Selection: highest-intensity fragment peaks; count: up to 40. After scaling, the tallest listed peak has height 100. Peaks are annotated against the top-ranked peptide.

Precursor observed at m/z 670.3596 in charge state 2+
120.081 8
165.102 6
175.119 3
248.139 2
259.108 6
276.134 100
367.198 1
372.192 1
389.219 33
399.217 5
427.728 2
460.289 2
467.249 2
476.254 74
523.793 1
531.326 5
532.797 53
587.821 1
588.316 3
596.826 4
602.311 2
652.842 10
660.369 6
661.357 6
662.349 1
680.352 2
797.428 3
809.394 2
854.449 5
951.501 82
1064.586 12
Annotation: immonium F 120.081 | y1 175.119 | a2 248.139 | b2-NH3 259.108 | b2 276.134 | b3-NH3 372.192 | b3 389.219 | y7++ 399.217 | y8++ 427.728 | y4 460.289 | y9-H2O++ 467.249 | y9++ 476.254 | y10-H2O++ 523.793 | y5 531.326 | y10++ 532.797 | y11-H2O++ 587.821 | y11-NH3++ 588.316 | y11++ 596.826 | y6 660.369 | precursor-H2O++ 661.357 | b6 680.352 | y7 797.428 | b7 809.394 | y8 854.449 | y9 951.501 | y10 1064.586
Peptide matches:
  FQLPGHEAATLR (prob. 0.99)
Modifications: none
Elemental formula: C60H94N18O17
Calculated mass: 1338.7044 Da
Precursor error: +0.2 ppm
Explained intensity: 95%
Residues the ladder does not order: A9-L11

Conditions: Recorded for this sample: run type: standard. The experiment used HCD for fragmentation. These are synthetic peptides, not a digest.